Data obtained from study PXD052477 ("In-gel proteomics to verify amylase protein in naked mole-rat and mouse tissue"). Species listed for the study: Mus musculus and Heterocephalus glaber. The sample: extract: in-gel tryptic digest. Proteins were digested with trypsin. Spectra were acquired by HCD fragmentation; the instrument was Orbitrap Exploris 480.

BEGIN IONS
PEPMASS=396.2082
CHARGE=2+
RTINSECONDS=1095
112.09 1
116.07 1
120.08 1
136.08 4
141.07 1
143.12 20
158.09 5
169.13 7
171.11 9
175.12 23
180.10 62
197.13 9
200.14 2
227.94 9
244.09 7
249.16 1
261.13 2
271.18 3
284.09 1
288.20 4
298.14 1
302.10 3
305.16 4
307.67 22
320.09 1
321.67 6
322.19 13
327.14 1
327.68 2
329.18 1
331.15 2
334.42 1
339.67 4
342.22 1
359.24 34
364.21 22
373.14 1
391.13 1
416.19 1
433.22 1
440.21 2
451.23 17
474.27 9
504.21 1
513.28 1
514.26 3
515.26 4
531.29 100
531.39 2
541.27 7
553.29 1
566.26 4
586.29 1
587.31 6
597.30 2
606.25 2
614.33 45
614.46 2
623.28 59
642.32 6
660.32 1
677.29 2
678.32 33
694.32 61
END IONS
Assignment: LM[+15.9949]GDALR
Probability correct: 99%
Mods: oxidation on M2; Molecular formula: C32H58N10O11S; Calculated monoisotopic mass: 790.4007 Da; Error: +1.4 ppm; Intensity explained: 50%; Cleavages seen: 6 of 6; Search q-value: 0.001; Order not shown by the fragments: none
What each peak is: 531.29 (y5) | 614.33 (y6-CH4SO) | 359.24 (y3) | 678.32 (y6) | 175.12 (y1) | 364.21 (parent-CH4SO^2) | 307.67 (y6-CH4SO^2) | 474.27 (y4) | 197.13 (b2-CH4SO) | 244.09 (internal-GDA) | 158.09 (y1-NH3) | 339.67 (y6^2) | 288.20 (y2) | 271.18 (y2-NH3) | 514.26 (y5-NH3) | 261.13 (b2) | 331.15 (y6-NH3^2) | 440.21 (b5-CH4SO) | 660.32 (y6-H2O) | 342.22 (y3-NH3) | 112.09 (Imm-R-NH3) | 320.09 (internal-M[+15.9949]GD) | 504.21 (b5) | 513.28 (y5-H2O) | 391.13 (internal-M[+15.9949]GDA)